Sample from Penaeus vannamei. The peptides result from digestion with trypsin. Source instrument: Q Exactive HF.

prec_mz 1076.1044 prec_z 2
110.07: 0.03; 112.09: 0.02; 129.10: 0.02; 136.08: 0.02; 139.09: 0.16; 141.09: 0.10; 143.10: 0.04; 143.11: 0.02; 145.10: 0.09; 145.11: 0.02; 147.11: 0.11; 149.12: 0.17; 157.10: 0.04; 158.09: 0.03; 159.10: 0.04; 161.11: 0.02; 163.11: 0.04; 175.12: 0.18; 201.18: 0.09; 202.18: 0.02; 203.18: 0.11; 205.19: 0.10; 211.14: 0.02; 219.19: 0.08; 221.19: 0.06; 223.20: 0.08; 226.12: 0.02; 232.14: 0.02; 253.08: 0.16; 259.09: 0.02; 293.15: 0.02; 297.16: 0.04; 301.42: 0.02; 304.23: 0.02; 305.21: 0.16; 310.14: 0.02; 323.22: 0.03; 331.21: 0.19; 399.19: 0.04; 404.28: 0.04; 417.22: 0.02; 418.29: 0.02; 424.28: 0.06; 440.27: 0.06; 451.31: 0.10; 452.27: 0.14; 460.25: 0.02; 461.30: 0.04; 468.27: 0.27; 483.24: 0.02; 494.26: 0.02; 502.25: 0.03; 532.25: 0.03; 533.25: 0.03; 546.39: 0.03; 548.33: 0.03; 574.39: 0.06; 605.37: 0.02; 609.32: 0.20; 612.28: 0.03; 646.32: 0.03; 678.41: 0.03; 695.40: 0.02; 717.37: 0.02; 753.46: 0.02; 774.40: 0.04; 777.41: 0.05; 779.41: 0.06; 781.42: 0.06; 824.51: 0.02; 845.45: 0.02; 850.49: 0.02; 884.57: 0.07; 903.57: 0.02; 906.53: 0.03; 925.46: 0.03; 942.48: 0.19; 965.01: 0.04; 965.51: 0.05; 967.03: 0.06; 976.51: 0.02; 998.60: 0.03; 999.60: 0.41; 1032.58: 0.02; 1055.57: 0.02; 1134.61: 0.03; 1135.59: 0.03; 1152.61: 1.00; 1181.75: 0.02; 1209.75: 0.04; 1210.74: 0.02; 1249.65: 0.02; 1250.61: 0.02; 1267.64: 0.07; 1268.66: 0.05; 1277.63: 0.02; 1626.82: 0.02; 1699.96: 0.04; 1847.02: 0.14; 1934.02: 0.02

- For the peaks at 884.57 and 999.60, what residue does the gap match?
  The residue matching the gap of 115.03 is aspartate (D), residue mass 115.03.

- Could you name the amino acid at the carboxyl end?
  It is arginine (R).

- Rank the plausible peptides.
  [+304.2054]-FK[+304.2054]DPLPAGAWEGVR
Certainty: 0.99
Competing matches: n/a

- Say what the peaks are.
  {"y1 +R": 175.12, "y3 +GV": 331.21, "y4 +E": 460.25, "y5 +W": 646.32, "y6 +A": 717.37, "y7 +G": 774.40, "y9 +PA": 942.48, "y10 +L": 1055.57, "y11 +P": 1152.61, "y12 +D": 1267.64, "y13 +K[+304.2054]": 1699.96, "y13++": 850.49, "b1 +[+304.2054]-F": 452.27, "b2 +K[+304.2054]": 884.57, "b3 +D": 999.60, "b5 +PL": 1209.75, "b9++": 753.46, "y1-NH3": 158.09, "y9-NH3": 925.46, "y11-H2O": 1134.61, "y11-NH3": 1135.59, "y12-H2O": 1249.65, "y12-NH3": 1250.61, "a1": 424.28, "a5": 1181.75, "int GV-CO": 129.10, "int GV": 157.10, "int PL": 211.14, "int PAG": 226.12, "int PAGA": 297.16, "int PAGAW": 483.24, "int K[+304.2054]D": 548.33, "int PAGAWE": 612.28, "R-NH3 immonium": 112.09}

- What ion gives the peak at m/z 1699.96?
  That's y13 at m/z 1699.96, in other words the last 13 residues (KDPLPAGAWEGVR), charge 1+.